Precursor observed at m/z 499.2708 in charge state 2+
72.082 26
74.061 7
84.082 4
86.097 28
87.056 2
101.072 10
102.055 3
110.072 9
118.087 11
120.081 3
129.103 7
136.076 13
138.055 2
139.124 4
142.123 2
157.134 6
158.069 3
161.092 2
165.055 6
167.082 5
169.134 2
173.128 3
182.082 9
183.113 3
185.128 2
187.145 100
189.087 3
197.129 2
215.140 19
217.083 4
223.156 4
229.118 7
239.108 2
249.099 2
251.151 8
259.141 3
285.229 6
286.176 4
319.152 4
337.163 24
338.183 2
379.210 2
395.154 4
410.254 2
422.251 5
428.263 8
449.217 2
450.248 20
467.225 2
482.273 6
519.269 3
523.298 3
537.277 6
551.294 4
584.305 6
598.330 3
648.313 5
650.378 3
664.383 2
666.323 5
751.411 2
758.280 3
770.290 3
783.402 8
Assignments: 72.08 imm(V), 74.06 a1, 86.10 imm(L/I), 101.07 imm(Q), 102.06 imm(E), 110.07 imm(H), 118.09 y1, 157.13 internal-LA-CO, 185.13 internal-LA, 187.15 a2, 189.09 internal-SE-CO, 197.13 b2-H2O, 215.14 b2, 217.08 internal-SE, 223.16 internal-HI-CO, 229.12 y2-H2O, 251.15 internal-HI, 286.18 b3, 337.16 internal-AQH, 338.18 internal-HIS, 379.21 internal-QHI, 450.25 internal-LAQH, 467.23 internal-HISE, 523.30 a5, 551.29 b5, 584.31 y5, 664.38 b6, 751.41 b7, 783.40 y7
Proposed peptide: TLAQHISEV 99%
Calculated monoisotopic mass: 996.5240 Da | Mass error: +3.0 ppm | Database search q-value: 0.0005 | From protein: Nuclear receptor corepressor 2 (NCOR2, Q9Y618) | Position in protein: 2131-2139 | Species: Homo sapiens | Stretches of unproven order: T1-L2

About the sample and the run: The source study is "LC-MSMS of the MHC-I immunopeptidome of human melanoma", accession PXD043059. In terms of species, the sample is from Homo sapiens. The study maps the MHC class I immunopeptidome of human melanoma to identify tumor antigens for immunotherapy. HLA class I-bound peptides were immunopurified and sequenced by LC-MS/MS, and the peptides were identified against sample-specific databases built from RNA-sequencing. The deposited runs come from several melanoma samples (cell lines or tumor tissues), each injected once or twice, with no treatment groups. The sample: extract: MHC class I immunoprecipitated peptides. No enzymatic digestion preceded the measurement of these peptides. The peptides were measured on orbitrap.